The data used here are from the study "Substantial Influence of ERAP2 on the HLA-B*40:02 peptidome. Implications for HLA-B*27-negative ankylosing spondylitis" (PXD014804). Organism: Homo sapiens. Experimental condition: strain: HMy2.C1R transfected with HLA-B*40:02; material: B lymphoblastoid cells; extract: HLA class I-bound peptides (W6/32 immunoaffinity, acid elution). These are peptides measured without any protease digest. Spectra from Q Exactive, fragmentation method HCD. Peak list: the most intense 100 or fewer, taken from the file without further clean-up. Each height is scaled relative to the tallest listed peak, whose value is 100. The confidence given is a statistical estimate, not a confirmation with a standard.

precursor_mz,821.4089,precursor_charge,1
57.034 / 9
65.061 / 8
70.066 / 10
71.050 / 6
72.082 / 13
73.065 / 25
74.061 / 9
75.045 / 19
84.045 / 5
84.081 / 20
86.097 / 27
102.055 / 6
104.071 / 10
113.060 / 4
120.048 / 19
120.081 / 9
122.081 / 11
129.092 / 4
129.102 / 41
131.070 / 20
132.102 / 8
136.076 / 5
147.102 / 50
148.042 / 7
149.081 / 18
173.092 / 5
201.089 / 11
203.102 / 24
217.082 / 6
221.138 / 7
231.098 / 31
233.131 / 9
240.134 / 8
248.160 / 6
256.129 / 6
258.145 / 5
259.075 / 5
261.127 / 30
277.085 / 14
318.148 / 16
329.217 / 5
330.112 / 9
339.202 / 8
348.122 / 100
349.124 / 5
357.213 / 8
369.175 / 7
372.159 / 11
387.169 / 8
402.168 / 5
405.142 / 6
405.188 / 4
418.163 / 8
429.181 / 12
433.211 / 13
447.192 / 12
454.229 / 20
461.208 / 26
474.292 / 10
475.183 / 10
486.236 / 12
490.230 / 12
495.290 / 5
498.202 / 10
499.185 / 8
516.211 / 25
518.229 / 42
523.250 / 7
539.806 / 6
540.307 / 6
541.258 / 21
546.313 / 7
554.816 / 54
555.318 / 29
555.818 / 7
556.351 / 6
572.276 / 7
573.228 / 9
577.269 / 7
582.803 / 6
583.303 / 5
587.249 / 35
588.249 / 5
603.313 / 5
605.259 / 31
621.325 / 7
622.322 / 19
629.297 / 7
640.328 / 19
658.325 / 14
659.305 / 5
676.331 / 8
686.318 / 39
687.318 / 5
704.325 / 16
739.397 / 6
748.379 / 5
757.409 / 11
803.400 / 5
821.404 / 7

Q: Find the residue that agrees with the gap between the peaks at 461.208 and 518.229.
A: Measured gap 57.021 versus residue mass 57.021: a match to glycine (G).

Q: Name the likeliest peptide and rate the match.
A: AEM[Oxidation]LGSVV (prob. 99%)

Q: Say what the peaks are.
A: 474.292 is y5, 621.325 is y6, 201.089 is b2, 348.122 is b3, 461.208 is b4, 518.229 is b5, 605.259 is b6, 704.325 is b7, 603.313 is y6-H2O, 454.229 is b5-CH4SO, 541.258 is b6-CH4SO, 587.249 is b6-H2O, 640.328 is b7-CH4SO, 686.318 is b7-H2O, 173.092 is a2, 433.211 is a4, 490.230 is a5, 577.269 is a6, 676.331 is a7, 757.409 is precursor-CH4SO, 803.400 is precursor-H2O, 821.404 is precursor, 240.134 is int(LGS-H2O), 258.145 is int(LGS), 318.148 is int(M[Oxidation]LG), 357.213 is int(LGSV), 447.192 is int(EM[Oxidation]LG), 72.082 is Imm-V, 84.045 is Imm-E-H2O, 86.097 is Imm-L/I, 102.055 is Imm-E, 349.124 is b3 isotope, 588.249 is b6-H2O isotope, 687.318 is b7-H2O isotope

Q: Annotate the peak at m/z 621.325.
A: The peak at m/z 621.325 is assigned to y6, which represents the last 6 residues (MLGSVV), charge 1+.

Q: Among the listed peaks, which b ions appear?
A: b2, b3, b4, b5, b6 and b7.

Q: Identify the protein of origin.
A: Melanoma-associated antigen 3 (MAGEA3, P43357), residues 133 to 140; it is shared, with other genes numbering 1.